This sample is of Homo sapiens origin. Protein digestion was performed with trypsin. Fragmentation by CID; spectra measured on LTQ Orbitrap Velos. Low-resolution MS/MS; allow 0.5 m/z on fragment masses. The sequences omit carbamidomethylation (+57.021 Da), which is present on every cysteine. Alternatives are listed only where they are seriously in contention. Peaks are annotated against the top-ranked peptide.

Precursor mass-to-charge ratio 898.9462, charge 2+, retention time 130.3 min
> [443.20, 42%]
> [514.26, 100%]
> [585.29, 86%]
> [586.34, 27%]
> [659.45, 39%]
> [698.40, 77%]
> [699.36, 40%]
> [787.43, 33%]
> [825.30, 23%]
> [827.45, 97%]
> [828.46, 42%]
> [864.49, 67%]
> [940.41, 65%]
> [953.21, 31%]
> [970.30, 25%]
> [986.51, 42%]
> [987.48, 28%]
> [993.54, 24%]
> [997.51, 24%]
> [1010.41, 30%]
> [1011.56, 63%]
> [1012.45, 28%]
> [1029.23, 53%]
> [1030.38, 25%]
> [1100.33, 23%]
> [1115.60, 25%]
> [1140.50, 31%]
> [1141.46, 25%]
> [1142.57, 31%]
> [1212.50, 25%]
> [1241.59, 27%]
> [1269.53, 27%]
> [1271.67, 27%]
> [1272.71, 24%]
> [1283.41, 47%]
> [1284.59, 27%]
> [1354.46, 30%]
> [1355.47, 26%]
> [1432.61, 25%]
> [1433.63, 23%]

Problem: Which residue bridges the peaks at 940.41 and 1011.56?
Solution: The gap is 71.15, which matches alanine (A), residue mass 71.04.

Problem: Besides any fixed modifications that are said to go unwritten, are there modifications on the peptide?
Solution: Modified: yes (a heavy SILAC label on R15).

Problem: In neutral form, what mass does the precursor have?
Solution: 1795.878 Da. Working: subtract the proton mass 1.00728 from the m/z, then multiply by 2.

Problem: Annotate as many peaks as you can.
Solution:
- y3, 443.20
- y4, 514.26
- y5, 585.29
- y5 isotope, 586.34
- y6, 698.40
- y6 isotope, 699.36
- y7, 827.45
- y7 isotope, 828.46
- y8, 940.41
- b8, 970.30
- y9-H2O, 993.54
- y9, 1011.56
- y9 isotope, 1012.45
- y10, 1140.50
- y10 isotope, 1141.46
- b10, 1212.50
- y11, 1269.53
- b11, 1283.41
- b11 isotope, 1284.59
- b12, 1354.46
- b12 isotope, 1355.47
- y12, 1432.61
- y12 isotope, 1433.63

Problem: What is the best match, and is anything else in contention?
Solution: NSYYEEALELAAYVR(+6), probability 0.99

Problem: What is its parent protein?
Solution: Conserved oligomeric Golgi complex subunit 8 (COG8, Q96MW5), residues 168 to 182.

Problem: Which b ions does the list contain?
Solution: b8, b10, b11 and b12.

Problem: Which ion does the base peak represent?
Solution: m/z: 514.26 | Ion: y4 | Description: the last 4 residues (AYVR), charge 1+

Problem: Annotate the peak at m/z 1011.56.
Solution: Ion: y9. m/z: 1011.56. Corresponds to the last 9 residues (ALELAAYVR), charge 1+.